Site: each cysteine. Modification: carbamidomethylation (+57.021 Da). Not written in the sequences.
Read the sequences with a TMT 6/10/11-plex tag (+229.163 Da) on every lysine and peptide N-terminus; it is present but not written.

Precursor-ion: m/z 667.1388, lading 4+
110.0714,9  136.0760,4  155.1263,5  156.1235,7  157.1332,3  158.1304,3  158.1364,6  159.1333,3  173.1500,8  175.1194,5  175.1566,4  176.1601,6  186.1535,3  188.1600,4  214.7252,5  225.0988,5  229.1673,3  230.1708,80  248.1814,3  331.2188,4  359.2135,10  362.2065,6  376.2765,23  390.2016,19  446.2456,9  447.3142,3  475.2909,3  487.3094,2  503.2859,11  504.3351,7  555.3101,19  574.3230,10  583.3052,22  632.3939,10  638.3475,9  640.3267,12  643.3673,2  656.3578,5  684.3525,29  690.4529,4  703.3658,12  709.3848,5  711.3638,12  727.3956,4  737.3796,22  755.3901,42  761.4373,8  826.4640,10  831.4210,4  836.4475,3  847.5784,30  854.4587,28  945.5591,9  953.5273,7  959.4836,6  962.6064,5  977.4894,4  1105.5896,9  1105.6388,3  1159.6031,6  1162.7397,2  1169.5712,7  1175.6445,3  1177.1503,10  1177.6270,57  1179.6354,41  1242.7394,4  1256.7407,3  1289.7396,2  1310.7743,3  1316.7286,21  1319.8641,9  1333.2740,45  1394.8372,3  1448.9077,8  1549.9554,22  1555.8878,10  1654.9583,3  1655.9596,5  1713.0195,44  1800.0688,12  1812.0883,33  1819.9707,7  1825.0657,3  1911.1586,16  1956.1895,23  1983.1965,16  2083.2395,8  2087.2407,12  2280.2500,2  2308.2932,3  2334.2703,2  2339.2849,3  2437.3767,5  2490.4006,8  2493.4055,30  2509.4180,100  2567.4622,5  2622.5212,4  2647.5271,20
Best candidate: ESHTAVVYTEKDNKK
Confidence: secure
PTMs: only the fixed ones
Precursor error: +0.1 ppm
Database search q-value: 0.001
Source protein: Host cell factor 1 (HCFC1, P51610)
Neutral mass: 2664.526 Da
Order not shown by the fragments: N13-K14
Fragment annotation: 376.2765 -> y1; 847.5784 -> y3; 962.6064 -> y4; 1319.8641 -> y5; 1448.9077 -> y6; 1549.9554 -> y7; 1713.0195 -> y8; 1812.0883 -> y9; 1911.1586 -> y10; 2083.2395 -> y12; 359.2135 -> b1; 446.2456 -> b2; 583.3052 -> b3; 684.3525 -> b4; 755.3901 -> b5; 854.4587 -> b6; 953.5273 -> b7; 737.3796 -> b5-H2O; 836.4475 -> b6-H2O; 331.2188 -> a1; 555.3101 -> a3; 656.3578 -> a4; 727.3956 -> a5; 826.4640 -> a6; 1333.2740 -> p^2; 362.2065 -> internal VVY; 110.0714 -> imm(H); 136.0760 -> imm(Y); 230.1708 -> cleaved tag

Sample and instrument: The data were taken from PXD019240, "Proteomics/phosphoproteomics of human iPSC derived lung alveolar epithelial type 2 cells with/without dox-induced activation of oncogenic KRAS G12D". Sample: Homo sapiens. Conditions of this sample: strain: iPSC line with NKX2-1 GFP and SFTPC tdTomato reporters; material: iPSC-derived alveolar epithelial type 2 cells; genotype: doxycycline-inducible KRAS G12D in AAVS1; extract: whole proteome; tmt mix: doxycycline vs vehicle. Protease for the digest: trypsin. Instrument: Q Exactive HF-X. Charge deconvolution was applied to those fragments whose charge was readable.